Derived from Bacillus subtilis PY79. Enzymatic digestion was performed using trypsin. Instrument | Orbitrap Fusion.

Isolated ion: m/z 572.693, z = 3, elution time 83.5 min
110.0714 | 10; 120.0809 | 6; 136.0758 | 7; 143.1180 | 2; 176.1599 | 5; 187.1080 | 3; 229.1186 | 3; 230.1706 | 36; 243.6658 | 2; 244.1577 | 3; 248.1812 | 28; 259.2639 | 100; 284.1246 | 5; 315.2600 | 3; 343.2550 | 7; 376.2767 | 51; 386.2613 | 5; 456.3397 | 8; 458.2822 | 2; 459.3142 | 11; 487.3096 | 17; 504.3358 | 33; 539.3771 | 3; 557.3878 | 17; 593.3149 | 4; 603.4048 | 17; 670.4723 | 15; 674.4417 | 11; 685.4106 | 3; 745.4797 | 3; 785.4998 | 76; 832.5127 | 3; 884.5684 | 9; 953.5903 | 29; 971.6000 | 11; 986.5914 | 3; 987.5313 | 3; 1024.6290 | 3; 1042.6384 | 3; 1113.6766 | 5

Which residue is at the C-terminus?
Residue: lysine (K).

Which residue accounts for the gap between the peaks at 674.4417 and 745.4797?
Delta = 71.0380; match: alanine (A) (residue mass 71.0371).

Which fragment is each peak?
y1 (376.2767) | y2 (504.3358) | y3 (603.4048) | y4 (674.4417) | y5 (745.4797) | y6 (832.5127) | b1 (343.2550) | b2 (456.3397) | b3 (557.3878) | b4 (670.4723) | b5 (785.4998) | b6 (884.5684) | b7 (971.6000) | b8 (1042.6384) | b9 (1113.6766) | y2-NH3 (487.3096) | y2-NH3²⁺ (244.1577) | b3-H2O (539.3771) | b7-H2O (953.5903) | b8-H2O (1024.6290) | a1 (315.2600) | int. VS (187.1080) | int. LD (229.1186) | cleaved tag (230.1706)

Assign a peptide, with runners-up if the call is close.
1. [TMT6plex]-LLTLDVSAAVQK[TMT6plex] | firm

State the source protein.
Bifunctional purine biosynthesis protein PurH (purH, P12048), residues 350 to 361.